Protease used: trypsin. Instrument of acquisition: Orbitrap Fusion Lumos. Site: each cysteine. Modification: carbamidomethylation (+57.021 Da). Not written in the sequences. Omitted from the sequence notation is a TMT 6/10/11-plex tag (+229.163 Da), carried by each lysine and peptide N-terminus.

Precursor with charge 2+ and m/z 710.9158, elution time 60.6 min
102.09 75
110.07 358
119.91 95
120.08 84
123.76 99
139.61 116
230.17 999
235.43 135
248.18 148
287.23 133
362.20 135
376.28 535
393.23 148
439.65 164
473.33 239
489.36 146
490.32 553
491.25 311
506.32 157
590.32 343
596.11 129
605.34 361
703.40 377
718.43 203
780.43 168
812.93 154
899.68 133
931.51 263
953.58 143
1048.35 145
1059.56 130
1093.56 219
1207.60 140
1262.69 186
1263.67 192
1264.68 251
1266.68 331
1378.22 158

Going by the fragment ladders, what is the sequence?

The 2+ precursor ion, m/z 710.9158, has neutral mass 1419.817 Da.

Reading the y ions from the C-terminus, with water plus a proton (19.018) as the start:
y1 376.28: +357.26 = K(+229.16)
y2 490.32: +114.04 = N
y3 605.34: +115.02 = possibly D
y4 718.43: +113.09 = L/I
Step from the last y ion to MH+: 702.39 = residues not identified by this step

Start at 1.007 (a proton) and follow the b series from the N-terminus:
b2 491.25: +490.24 = possibly C(+57.02) + T, or M(+15.99) + N, after taking off the terminal +229.16 (order not shown)
b3 590.32: +99.07 = V
b4 703.40: +113.08 = L/I
b6 931.51: +228.11 = possibly D + L/I, or E + V, or M + P (order not shown)
From the final b ion to the full peptide (MH+, water subtracted): 471.30 = possibly K(+229.16) + N (order not shown)

What the steps support is (490.24 Da)VLL(115.02 Da)NK; they leave the rest open. Read L as L or I.

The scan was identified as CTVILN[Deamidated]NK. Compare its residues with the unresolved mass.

490.24: [TMT6plex]-C[Carbamidomethyl]T, 490.241 by calculation
115.02: N[Deamidated], 115.027 by calculation
The whole peptide comes to 1419.816 Da, against 1419.817 measured.

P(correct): 99%
Peak assignments:
  376.28 y1
  490.32 y2
  605.34 y3
  718.43 y4
  491.25 b2
  590.32 b3
  703.40 b4
  931.51 b6
  362.20 a1
  230.17 tag ion